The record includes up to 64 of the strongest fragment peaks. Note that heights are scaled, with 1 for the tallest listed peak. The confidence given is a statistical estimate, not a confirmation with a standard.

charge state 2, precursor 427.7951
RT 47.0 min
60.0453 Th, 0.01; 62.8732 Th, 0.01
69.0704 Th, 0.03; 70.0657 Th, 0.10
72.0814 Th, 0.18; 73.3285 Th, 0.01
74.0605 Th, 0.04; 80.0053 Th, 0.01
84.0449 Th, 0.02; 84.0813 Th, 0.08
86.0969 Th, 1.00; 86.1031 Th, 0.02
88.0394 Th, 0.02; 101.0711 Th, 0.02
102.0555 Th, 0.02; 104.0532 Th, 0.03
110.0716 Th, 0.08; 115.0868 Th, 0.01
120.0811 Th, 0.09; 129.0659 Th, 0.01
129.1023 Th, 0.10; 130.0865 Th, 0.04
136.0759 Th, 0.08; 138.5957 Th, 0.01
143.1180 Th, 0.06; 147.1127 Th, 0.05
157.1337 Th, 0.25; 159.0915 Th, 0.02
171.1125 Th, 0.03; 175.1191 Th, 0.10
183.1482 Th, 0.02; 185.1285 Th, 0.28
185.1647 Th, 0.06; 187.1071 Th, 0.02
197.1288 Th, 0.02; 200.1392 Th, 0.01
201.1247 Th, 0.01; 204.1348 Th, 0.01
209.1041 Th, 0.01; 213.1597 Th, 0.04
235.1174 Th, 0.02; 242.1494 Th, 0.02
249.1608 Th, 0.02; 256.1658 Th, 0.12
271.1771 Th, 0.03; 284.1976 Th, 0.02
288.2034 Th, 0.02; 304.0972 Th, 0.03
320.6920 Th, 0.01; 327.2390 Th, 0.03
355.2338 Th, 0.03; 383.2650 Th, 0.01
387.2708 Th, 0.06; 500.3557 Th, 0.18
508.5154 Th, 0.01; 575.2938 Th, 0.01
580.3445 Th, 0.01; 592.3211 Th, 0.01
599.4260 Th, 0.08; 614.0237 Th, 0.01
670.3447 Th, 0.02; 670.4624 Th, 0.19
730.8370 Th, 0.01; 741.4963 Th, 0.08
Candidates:
1. IAAVLVLR	favoured
2. LAAVLVLR	outside chance
Measured neutral mass: 853.576 Da
Interpreted peaks (best match): V immonium (72.0814), L/I immonium (86.0969), internal AV-CO (143.1180), a2 (157.1337), internal AV (171.1125), y1 (175.1191), b2 (185.1285), internal VL-CO (185.1647), internal VL (213.1597), internal AAV (242.1494), b3 (256.1658), y2-NH3 (271.1771), internal AVL (284.1976), y2 (288.2034), a4 (327.2390), b4 (355.2338), internal AVLV (383.2650), y3 (387.2708), y4 (500.3557), y5 (599.4260), y6 (670.4624), y7 (741.4963)

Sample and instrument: The sample analysed here came from Maribacter sp. MAR_2009_72. Experimental condition: strain: MAR_2009_72 (DSM 29384); material: cells; medium: HaHa_100V with 0.3 g/L casamino acids; treatment: galactose; dose: 2 g/L; time: harvest at OD600 0.25. Peptides were produced with trypsin as the protease. Acquired on Q Exactive HF with HCD.